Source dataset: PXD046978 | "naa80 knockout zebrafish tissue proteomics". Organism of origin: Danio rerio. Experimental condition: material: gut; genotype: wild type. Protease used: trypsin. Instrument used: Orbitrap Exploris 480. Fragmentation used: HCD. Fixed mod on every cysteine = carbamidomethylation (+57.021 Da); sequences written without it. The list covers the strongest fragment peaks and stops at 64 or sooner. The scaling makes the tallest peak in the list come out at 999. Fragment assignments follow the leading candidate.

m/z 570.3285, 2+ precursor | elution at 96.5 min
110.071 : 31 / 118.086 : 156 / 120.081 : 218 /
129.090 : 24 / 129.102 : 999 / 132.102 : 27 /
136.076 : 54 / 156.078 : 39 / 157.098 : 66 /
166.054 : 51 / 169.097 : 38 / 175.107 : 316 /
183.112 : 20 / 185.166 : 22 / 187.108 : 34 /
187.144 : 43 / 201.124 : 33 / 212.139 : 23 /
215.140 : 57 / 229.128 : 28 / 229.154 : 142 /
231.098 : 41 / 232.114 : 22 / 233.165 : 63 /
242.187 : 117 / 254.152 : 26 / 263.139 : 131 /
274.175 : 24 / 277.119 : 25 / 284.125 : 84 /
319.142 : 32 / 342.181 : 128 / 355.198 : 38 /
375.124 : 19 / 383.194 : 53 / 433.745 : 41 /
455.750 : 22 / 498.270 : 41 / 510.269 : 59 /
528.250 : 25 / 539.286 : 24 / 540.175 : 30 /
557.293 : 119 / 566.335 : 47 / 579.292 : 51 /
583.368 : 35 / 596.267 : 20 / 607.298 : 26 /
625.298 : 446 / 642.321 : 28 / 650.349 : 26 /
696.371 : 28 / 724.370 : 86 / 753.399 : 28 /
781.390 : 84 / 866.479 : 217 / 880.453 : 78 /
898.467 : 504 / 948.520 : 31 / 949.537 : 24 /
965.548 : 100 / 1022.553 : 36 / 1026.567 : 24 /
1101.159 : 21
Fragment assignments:
y1: 118.086
y2: 175.107
y3: 274.175
y6: 557.293
y9: 898.467
y10: 1026.567
b2: 242.187
b5: 583.368
b8: 866.479
b8^2+: 433.745
b9: 965.548
b10: 1022.553
y2-H2O: 157.098
y6-H2O: 539.286
y9-H2O: 880.453
b5-NH3: 566.335
b9-NH3: 948.520
internal-PAD: 284.125
internal-PPF: 342.181
internal-PADV: 383.194
internal-PPFPA: 510.269
internal-PPFPAD: 625.298
imm(F): 120.081
Shortlist:
- LKPPFPADVGV	0.99
Modified residues: none | Elemental formula: C55H86N12O14 | Calculated mass: 1138.6386 Da | Mass error: +3.3 ppm | Intensity explained: 53% | Bond coverage: 6 of 10 | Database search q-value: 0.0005 | From protein: NADH dehydrogenase [ubiquinone] flavoprotein 1, mitochondrial (ndufv1, Q6AZA2) | Position in protein: 256-266 | Measured neutral mass: 1138.642 Da